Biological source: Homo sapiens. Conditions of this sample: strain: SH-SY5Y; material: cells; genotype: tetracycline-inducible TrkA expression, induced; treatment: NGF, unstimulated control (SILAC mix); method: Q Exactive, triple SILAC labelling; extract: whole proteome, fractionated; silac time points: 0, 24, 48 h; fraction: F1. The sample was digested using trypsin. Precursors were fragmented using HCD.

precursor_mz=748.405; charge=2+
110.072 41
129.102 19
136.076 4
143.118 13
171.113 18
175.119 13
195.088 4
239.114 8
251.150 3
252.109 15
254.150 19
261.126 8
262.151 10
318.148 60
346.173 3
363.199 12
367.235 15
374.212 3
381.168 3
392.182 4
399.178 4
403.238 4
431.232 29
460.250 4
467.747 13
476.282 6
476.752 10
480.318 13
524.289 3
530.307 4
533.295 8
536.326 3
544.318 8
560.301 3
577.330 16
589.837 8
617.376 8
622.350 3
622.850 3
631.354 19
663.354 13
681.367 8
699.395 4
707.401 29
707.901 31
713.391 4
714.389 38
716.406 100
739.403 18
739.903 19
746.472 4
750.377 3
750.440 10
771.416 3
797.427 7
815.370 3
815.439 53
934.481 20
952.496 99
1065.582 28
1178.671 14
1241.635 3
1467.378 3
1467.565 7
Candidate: AVM[+15.9949]LLHTHTITSR
Confidence: 0.99
Not ruled out: none found
Modifications: oxidation on M3
Elemental formula: C64H110N20O19S
Calculated mass: 1494.7977 Da
From protein: Stalled ribosome sensor GCN1 (GCN1, Q92616)
Location: 950-962
Taxon: Homo sapiens
Order not fixed by the main ion series: A1-V2
Fragment ions: 110.072 -> imm H | 143.118 -> a2 | 171.113 -> b2 | 175.119 -> y1 | 239.114 -> int HT | 251.150 -> int LH | 254.150 -> b3-64 | 261.126 -> int M[+15.9949]L | 262.151 -> y2 | 318.148 -> b3 | 346.173 -> y3-17 | 363.199 -> y3 | 367.235 -> b4-64 | 374.212 -> int M[+15.9949]LL | 403.238 -> a4 | 431.232 -> b4 | 460.250 -> b8(2+) | 467.747 -> y8-18(2+) | 476.282 -> y4 | 476.752 -> y8(2+) | 480.318 -> b5-64 | 524.289 -> y9-18(2+) | 533.295 -> y9(2+) | 544.318 -> b5 | 560.301 -> y5-17 | 577.330 -> y5 | 589.837 -> y10(2+) | 617.376 -> b6-64 | 631.354 -> y11-64(2+) | 663.354 -> y11(2+) | 714.389 -> y6 | 716.406 -> parent-64(2+) | 739.403 -> parent-18(2+) | 739.903 -> parent-18(2+) M+1 | 797.427 -> y7-18 | 815.439 -> y7 | 934.481 -> y8-18 | 952.496 -> y8 | 1065.582 -> y9 | 1178.671 -> y10